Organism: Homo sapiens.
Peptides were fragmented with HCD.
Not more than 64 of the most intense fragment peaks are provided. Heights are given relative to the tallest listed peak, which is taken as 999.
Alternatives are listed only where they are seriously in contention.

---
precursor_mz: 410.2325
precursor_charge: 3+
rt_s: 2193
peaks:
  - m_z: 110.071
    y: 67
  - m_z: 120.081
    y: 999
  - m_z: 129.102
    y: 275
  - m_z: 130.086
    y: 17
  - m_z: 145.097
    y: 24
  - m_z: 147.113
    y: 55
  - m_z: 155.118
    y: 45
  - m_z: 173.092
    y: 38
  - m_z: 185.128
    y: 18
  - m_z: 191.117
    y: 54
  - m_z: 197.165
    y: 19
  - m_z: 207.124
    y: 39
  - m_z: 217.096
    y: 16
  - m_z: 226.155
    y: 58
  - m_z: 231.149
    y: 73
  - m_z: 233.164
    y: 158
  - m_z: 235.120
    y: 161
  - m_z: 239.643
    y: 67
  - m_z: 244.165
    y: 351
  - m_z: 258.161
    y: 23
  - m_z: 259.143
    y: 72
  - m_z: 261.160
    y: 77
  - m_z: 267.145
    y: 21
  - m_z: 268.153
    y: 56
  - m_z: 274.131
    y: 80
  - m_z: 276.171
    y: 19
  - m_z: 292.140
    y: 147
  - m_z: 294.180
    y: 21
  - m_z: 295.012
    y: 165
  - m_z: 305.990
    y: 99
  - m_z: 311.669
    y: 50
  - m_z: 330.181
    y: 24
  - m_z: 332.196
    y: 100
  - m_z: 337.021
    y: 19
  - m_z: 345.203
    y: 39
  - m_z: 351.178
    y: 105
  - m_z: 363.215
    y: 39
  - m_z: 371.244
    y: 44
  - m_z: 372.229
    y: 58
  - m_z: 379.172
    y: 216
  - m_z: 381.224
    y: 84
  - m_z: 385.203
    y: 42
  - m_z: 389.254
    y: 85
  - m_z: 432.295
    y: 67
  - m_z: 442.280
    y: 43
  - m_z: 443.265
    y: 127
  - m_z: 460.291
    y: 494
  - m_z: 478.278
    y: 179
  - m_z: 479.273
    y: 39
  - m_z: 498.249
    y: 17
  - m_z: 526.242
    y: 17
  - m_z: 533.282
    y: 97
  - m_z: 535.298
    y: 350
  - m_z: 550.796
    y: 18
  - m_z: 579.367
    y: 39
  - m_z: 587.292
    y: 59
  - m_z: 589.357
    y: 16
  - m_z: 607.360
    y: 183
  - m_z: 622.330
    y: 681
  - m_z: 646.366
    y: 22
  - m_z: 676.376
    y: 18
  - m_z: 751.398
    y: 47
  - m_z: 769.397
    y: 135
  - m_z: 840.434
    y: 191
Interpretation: KFLAFSGPHPK
Posterior probability: 99%
Chemical formula: C60H89N15O13
Calculated monoisotopic mass: 1227.6764 Da
Intensity explained: 86%
Measured neutral mass: 1227.676 Da
Fragment assignments: 110.071 (H immonium); 120.081 (F immonium); 129.102 (y(1)-H2O); 130.086 (y(1)-NH3); 147.113 (y(1)); 185.128 (internal-LA); 191.117 (y(3)^2+); 207.124 (internal-PH-CO); 226.155 (y(2)-H2O); 233.164 (internal-FL-CO); 235.120 (internal-PH); 239.643 (y(4)^2+); 244.165 (y(2)); 258.161 (b(2)-H2O); 259.143 (b(2)-NH3); 261.160 (internal-FL); 268.153 (y(5)^2+); 276.171 (b(2)); 292.140 (internal-GPH); 311.669 (y(6)^2+); 332.196 (internal-FLA); 363.215 (y(3)-H2O); 371.244 (b(3)-H2O); 372.229 (b(3)-NH3); 379.172 (internal-SGPH); 381.224 (y(3)); 385.203 (y(7)^2+); 389.254 (b(3)); 432.295 (a(4)); 442.280 (b(4)-H2O); 443.265 (b(4)-NH3); 460.291 (b(4)); 478.278 (y(4)); 533.282 (b(10)-NH3^2+); 535.298 (y(5)); 550.796 (y(10)^2+); 579.367 (a(5)); 607.360 (b(5)); 622.330 (y(6)); 676.376 (b(6)-H2O); 769.397 (y(7)); 840.434 (y(8))